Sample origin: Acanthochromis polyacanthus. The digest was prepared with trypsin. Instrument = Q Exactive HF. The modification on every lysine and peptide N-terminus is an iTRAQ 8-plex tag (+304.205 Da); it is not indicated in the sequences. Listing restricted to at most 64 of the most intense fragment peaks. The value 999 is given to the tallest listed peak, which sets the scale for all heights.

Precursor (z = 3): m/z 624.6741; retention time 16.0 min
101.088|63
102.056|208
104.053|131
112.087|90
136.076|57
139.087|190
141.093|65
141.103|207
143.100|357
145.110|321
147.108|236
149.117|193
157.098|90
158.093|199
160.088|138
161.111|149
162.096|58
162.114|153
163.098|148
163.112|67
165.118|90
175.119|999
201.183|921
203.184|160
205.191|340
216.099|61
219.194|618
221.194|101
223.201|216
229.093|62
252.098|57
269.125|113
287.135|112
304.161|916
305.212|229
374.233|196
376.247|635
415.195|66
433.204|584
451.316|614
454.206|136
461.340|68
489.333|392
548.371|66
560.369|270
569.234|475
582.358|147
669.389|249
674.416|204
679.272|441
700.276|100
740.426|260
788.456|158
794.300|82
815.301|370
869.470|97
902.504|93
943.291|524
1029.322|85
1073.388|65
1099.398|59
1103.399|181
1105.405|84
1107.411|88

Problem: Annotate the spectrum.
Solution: 451.316 y1+ +K; 582.358 y2+ +M; 669.389 y3+ +S; 740.426 y4+ +A; 869.470 y5+ +E; 376.247 b1+ +A; 489.333 b2+ +L; 560.369 b3+ +A; 674.416 b4+ +N; 788.456 b5+ +N; 902.504 b6+ +N; 461.340 a2+; 102.056 imm(E); 104.053 imm(M); 305.212 whole tag

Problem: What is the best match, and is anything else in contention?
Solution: ALANNNTEASMK - 99%

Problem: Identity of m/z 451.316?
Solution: The annotation at m/z 451.316 is y1+, which stands for the last residue (K), charge 1+.

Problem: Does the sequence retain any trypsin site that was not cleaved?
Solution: Count: 0.

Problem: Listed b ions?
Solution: b1, b2, b3, b4, b5 and b6.